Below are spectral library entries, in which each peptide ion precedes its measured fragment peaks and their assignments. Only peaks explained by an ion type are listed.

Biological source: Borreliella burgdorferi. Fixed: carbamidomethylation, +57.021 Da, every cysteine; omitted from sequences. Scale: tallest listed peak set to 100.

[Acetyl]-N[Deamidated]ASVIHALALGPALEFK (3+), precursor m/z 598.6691
110.071 37 immonium H
120.081 48 immonium F
129.102 100 y1-H2O
130.086 31 y1-NH3
147.112 29 y1
294.181 40 y2
633.858 29 y12++
704.398 40 y6
736.369 27 b7
761.413 70 y7
849.454 25 b8
874.504 49 y8
903.470 32 b9-NH3
920.496 28 b9
1058.620 50 y10
Estimated confidence: 85%